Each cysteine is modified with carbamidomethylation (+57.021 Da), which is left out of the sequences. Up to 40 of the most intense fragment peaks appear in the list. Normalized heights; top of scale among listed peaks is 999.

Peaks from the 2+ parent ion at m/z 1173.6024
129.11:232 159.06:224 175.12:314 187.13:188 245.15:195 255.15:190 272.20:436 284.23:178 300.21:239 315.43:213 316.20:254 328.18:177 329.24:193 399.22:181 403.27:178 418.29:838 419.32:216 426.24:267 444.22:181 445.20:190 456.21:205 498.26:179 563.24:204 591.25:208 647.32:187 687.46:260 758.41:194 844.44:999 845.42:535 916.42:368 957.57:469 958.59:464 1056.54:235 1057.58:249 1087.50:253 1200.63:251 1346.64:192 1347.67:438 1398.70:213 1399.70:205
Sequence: WIETQDLLFIEEAAGGLGVER
Probability: 99%
Alternative assignments: nothing close
Modified residues: none
Molecular formula: C106H164N26O34
Calculated mass: 2345.1903 Da
Error: -0.0 ppm
Explained intensity: 23%
Backbone bonds with an ion: 8 of 20
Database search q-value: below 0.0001
Order not shown by the fragments: W1-I2, E3-L8, E11-A13, G15-G18, V19-E20
Marked peaks:
- 175.12: y1
- 272.20: a2
- 300.21: b2
- 403.27: y3
- 687.46: y7
- 758.41: y8
- 1087.50: y11
- 1200.63: y12
- 1347.67: y13

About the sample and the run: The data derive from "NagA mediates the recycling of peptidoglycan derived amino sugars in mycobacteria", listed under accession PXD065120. Species: Mycolicibacterium smegmatis. Sample details: material: whole cells; medium: Middlebrook 7H9; time: mid-exponential phase (OD600 0.8); genotype: wild type. For digestion, trypsin was used. The mass spectrometer used for acquisition was Orbitrap Fusion. Fragment m/z values are accurate only to about 0.5.